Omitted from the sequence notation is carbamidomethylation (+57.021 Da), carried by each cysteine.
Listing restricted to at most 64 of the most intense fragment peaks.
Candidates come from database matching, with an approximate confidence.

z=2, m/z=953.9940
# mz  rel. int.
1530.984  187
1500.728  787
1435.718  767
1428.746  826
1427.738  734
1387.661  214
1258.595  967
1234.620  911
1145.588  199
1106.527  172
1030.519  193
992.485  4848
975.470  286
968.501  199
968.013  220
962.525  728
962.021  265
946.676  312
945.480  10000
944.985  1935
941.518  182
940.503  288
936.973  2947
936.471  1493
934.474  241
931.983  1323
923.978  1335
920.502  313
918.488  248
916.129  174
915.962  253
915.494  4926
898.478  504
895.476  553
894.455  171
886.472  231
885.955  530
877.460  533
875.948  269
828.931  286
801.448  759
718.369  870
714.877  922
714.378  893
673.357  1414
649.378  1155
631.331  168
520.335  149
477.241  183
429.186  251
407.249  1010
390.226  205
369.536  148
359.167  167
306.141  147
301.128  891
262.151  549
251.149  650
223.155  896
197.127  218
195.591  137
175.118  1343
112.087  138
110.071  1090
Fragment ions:
m/z 175.118: y1 +R
m/z 262.151: y2 +S
m/z 477.241: y4 +TN
m/z 673.357: y6 +PV
m/z 801.448: y7 +K
m/z 915.494: y8 +N
m/z 1030.519: y9 +D
m/z 1258.595: y11 +NN
m/z 1387.661: y12 +E
m/z 1500.728: y13 +L
m/z 828.931: y14(2+) +R
m/z 251.149: b2 +HI
m/z 407.249: b3 +R
m/z 520.335: b4 +L
m/z 649.378: b5 +E
m/z 877.460: b7 +NN
m/z 992.485: b8 +D
m/z 1106.527: b9 +N
m/z 1234.620: b10 +K
m/z 359.167: y3-NH3
m/z 898.478: y8-NH3
m/z 390.226: b3-NH3
m/z 975.470: b8-NH3
m/z 223.155: a2
m/z 944.985: precursor-H2O(2+)
m/z 945.480: precursor-NH3(2+)
m/z 197.127: internal PV
m/z 110.071: imm. H
m/z 112.087: imm. R-NH3
Suggested sequence: HIRLENNDNKPVTNSR
Probability correct: 99%
Molecular formula: C78H131N29O27
Monoisotopic mass: 1905.9769 Da
Mass error: -1.8 ppm
Matched intensity: 65%
Bonds covered: 11 of 15

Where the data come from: The sample material stems from Homo sapiens. Conditions of this sample: extract: whole proteome; method: triplex SILAC (light/medium/heavy), basic reversed-phase fractionation, Q Exactive; silac mix: light lenalidomide 1 uM, medium lenalidomide 10 uM, heavy DMSO; fraction: 18. The proteins were cleaved with trypsin. Note that fragmentation was by HCD.